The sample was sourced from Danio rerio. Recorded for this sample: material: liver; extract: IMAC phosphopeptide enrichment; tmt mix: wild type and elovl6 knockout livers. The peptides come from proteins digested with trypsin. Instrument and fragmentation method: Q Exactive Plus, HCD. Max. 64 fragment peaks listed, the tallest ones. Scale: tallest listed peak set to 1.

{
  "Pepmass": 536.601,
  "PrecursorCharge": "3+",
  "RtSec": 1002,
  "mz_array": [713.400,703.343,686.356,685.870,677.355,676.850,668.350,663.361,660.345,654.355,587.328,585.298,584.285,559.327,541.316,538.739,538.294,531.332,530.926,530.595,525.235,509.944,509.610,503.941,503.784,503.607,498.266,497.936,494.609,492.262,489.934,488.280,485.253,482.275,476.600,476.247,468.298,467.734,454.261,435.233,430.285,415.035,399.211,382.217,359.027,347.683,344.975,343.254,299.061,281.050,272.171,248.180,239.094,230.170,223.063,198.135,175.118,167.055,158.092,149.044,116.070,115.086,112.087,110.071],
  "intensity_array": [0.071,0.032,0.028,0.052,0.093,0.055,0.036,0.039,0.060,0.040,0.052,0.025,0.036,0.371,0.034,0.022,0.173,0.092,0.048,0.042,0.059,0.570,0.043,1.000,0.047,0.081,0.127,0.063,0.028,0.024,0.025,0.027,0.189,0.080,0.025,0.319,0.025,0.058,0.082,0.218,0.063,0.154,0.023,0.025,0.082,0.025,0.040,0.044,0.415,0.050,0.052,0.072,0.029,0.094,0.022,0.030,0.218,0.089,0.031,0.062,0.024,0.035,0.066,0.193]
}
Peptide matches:
  [+229.1629]-LSEPGHRS[+79.9663]PYR [99%]
PTMs: a TMT 6/10/11-plex tag on the N-terminus and phosphorylation on S8
Intensity explained: 51%
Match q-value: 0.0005
Protein match: Methyl-CpG-binding domain protein 5 isoform X1 (mbd5, A0AC58JSU2)
Residues: 190-200
Species: Danio rerio
Stretches of unproven order: P4-G5, H6-R7, P9-Y10
Fragment annotation: 503.94 (prec-H3PO4+++); 559.33 (b3); 476.25 (y8-H3PO4++); 175.12 (y1); 435.23 (y3); 110.07 (immonium H); 538.29 (b8-H3PO4++); 230.17 (tag ion); 531.33 (a3); 713.40 (b5); 112.09 (immonium R-NH3); 430.29 (b2); 525.24 (y8++); 530.93 (prec-NH3+++); 503.78 (b7++); 343.25 (b1); 530.60 (prec-H2O+++); 668.35 (b10-H3PO4++); 584.29 (y10-H3PO4++); 541.32 (b3-H2O); 158.09 (y1-NH3); 399.21 (y6-H3PO4++)